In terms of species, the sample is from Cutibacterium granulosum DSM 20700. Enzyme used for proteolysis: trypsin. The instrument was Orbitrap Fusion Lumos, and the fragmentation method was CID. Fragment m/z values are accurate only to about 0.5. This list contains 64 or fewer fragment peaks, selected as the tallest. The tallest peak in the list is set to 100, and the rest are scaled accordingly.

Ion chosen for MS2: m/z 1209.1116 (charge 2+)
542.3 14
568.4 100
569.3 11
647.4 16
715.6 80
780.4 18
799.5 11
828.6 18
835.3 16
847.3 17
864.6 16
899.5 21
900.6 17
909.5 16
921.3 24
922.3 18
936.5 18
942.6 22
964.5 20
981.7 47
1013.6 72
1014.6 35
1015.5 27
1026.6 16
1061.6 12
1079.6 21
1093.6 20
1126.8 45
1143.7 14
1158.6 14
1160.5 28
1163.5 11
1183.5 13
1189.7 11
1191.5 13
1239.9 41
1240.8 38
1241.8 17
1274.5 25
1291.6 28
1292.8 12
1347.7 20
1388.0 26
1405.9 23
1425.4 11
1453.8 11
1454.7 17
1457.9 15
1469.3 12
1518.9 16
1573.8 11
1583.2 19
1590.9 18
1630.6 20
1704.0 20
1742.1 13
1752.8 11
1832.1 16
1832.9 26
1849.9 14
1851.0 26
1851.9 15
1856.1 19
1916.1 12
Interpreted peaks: y6 = 568.4, y6 isotope = 569.3, y7 = 715.6, y8 = 828.6, b8 = 835.3, y9 = 899.5, a9 = 936.5, b9 = 964.5, y10 = 1013.6, y10 isotope = 1014.6, b10-H2O = 1061.6, b10 = 1079.6, y11 = 1126.8, b11-H2O = 1160.5, y12 = 1239.9, y12 isotope = 1240.8, b12-NH3 = 1274.5, b12 = 1291.6, b12 isotope = 1292.8, y14 = 1453.8, b14 = 1518.9, y15 = 1583.2, b17-H2O = 1832.1, b17-NH3 = 1832.9, b17 = 1849.9, y18 = 1856.1
Candidate: LEGFN[+0.9840]GTDEDVLINALFPGVAPK
Confidence in the match: 0.90
Mods: deamidation on N5 | Chemical formula: C110H169N25O36 | Theoretical neutral mass: 2416.2162 Da | Error: -3.1 ppm | Explained intensity: 53% | Bonds covered: 11 of 22 | Precursor neutral mass: 2416.209 Da | Residues the ladder does not order: L1-N5, G6-D8, P18-K23